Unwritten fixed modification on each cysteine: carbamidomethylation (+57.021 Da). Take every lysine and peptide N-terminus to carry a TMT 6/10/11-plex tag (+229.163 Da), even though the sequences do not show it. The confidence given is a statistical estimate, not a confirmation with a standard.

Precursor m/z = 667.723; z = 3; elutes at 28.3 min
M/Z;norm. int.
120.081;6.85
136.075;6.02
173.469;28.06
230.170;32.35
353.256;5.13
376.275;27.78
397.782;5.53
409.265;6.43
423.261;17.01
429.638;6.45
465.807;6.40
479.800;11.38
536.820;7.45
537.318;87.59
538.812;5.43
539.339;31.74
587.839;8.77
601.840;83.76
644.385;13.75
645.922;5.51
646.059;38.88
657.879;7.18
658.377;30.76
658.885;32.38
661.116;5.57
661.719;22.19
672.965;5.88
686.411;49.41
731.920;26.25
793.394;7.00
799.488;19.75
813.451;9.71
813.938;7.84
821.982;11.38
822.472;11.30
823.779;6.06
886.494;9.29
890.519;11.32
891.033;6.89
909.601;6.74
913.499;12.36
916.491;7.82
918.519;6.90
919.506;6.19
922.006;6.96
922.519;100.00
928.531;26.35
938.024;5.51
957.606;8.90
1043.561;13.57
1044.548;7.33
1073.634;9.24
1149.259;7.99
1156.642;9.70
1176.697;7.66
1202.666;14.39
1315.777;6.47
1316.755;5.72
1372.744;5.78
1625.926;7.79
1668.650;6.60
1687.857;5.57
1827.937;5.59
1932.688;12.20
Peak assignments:
ion	m/z
b5++	537.32
b6++	601.84
y3	686.41
b7++ iso1	658.89
cleaved tag	230.17
y2	539.34
b7++	658.38
y1	376.28
y5	928.53
b8++	731.92
prec-H2O+++	661.72
y4	799.49
b3++	423.26
b6	1202.67
y6	1043.56
b4++	479.80
y9++	821.98
b9++	813.45
y7	1156.64
b5	1073.63
y9-NH3	1625.93
imm(F)	120.08
b7	1315.78
imm(Y)	136.08
Sequence: EKELDEIFYK [confident, 99%]
Modifications: only the fixed ones | Elemental formula: C85[13C]12H152N15[15N]3O26 | Backbone bonds with an ion: 8 of 9 | Protein: RRM domain-containing protein (CHLRE_06g278239v5, A8J8W6) | Taxon: Chlamydomonas reinhardtii | Measured neutral mass: 2000.147 Da

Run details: The sample derives from Chlamydomonas reinhardtii. Conditions of this sample: material: extracellular vesicles from culture medium. Proteins were proteolysed with trypsin. Measured on Orbitrap Fusion (HCD).